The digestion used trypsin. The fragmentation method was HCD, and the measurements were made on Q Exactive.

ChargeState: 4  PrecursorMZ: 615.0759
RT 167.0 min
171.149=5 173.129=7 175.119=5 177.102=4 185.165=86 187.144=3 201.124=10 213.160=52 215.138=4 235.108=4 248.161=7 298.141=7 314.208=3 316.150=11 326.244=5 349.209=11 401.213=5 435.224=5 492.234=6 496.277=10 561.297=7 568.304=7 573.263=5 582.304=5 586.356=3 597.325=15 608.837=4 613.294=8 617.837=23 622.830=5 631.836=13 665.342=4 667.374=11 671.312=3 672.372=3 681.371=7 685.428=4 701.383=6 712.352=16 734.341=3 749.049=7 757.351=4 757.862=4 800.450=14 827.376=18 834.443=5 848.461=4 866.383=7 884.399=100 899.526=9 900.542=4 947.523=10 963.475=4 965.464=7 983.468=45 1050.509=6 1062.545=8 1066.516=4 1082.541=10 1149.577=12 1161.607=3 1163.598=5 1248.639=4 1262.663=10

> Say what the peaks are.
248.16 y2+, 349.21 y3+, 496.28 y4+, 597.33 y5+, 712.35 y6+, 827.38 y7+, 884.40 y8+, 983.47 y9+, 492.23 y9++, 1082.54 y10+, 834.44 y15++, 1066.52 y19++, 749.05 y20+++, 213.16 b2+, 326.24 b3+, 1161.61 b10+, 1262.66 b11+, 631.84 b11++, 866.38 y8-H2O+, 965.46 y9-H2O+, 1163.60 y21-H2O++, 622.83 b11-H2O++, 185.17 a2+, 173.13 internal-LS-CO, 187.14 internal-TL-CO, 201.12 internal-LS, 215.14 internal-TL, 298.14 internal-LSD-H2O, 314.21 internal-TLV, 316.15 internal-LSD

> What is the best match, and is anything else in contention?
1) LVLSDFN[Deamidated]KKDTLVVGDDTFTTK (90%)

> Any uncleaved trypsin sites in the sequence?
n = 2; after K8 and K9.